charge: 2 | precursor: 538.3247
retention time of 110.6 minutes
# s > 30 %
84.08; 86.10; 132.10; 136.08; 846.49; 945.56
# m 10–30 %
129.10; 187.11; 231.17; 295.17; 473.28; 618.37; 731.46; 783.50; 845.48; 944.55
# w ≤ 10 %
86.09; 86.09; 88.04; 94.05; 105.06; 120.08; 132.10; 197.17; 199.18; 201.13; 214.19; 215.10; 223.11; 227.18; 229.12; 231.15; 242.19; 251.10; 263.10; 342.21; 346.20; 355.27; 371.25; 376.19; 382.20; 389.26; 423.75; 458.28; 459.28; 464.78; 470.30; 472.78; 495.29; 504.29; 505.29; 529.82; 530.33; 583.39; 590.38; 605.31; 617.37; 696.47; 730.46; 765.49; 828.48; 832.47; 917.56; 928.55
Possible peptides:
1. KLFDLLDVL: 0.99
Chemical formula: C52H86N10O14 | Precursor error: +2.2 ppm | Share of listed intensity explained: 42% | Bonds covered: 7 of 8 | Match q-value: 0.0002 | Neutral mass: 1074.635 Da | Stretches of unproven order: K1-L2
Marked peaks:
84.08 imm. K-NH3
86.10 imm. L/I
88.04 imm. D
120.08 imm. F
132.10 y1
214.19 a2
231.17 y2
242.19 b2
342.21 int. DLL
346.20 y3
371.25 b3-H2O
376.19 int. LFD
389.26 b3
459.28 y4
472.78 b8++
504.29 b4
617.37 b5
730.46 b6
845.48 b7
944.55 b8

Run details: The sample was obtained from Homo sapiens. Experimental condition: run type: fraction series; strain: SK-N-MC expressing HLA-A*02:01; material: cells; health: Ewing sarcoma; treatment: interferon gamma; dose: 100 IU/mL; time: 24 h; extract: HLA class I peptides (bb7.2 immunoprecipitation); fraction: 6. No enzymatic digestion preceded the measurement of these peptides. Instrument and fragmentation method: Orbitrap Fusion, HCD.